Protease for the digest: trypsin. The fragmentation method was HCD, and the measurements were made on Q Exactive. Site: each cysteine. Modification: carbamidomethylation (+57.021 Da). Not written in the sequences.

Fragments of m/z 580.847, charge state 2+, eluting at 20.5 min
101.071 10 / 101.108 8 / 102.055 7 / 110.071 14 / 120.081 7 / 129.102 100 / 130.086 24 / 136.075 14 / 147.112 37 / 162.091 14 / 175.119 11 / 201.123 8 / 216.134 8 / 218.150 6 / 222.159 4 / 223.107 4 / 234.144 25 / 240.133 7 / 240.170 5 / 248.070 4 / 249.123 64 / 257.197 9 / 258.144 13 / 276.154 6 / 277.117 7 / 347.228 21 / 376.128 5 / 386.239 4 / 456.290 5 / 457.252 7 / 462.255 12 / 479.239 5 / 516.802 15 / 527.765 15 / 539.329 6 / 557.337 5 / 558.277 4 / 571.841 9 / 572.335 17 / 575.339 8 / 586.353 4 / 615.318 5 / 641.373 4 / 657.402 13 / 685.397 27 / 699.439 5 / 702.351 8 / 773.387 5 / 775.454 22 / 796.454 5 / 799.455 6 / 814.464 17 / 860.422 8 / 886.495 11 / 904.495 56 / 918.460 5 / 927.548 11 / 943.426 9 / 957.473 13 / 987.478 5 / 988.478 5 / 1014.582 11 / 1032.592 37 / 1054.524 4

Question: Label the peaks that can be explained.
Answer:
* 147.112 = y1+
* 234.144 = y2+
* 347.228 = y3+
* 462.255 = y4+
* 575.339 = y5+
* 775.454 = y7+
* 904.495 = y8+
* 1032.592 = y9+
* 516.802 = y9++
* 257.197 = b2+
* 386.239 = b3+
* 586.353 = b5+
* 699.439 = b6+
* 814.464 = b7+
* 927.548 = b8+
* 1014.582 = b9+
* 129.102 = y1-H2O+
* 130.086 = y1-NH3+
* 216.134 = y2-H2O+
* 240.170 = b2-NH3+
* 796.454 = b7-H2O+
* 101.108 = a1+
* 571.841 = prec-H2O++
* 572.335 = prec-NH3++
* 201.123 = int. SI
* 240.133 = int. KE-H2O
* 258.144 = int. KE
* 102.055 = imm. E

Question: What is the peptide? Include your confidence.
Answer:
- KKESILDLSK: 99%

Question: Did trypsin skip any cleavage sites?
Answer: 2 left uncut: after K1 and K2.

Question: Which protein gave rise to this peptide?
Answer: U6 snRNA-associated Sm-like protein LSm7 (LSM7, Q9UK45), residues 8 to 17.

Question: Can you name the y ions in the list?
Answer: y1, y2, y3, y4, y5, y7, y8 and y9.

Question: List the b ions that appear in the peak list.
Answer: b2, b3, b5, b6, b7, b8 and b9.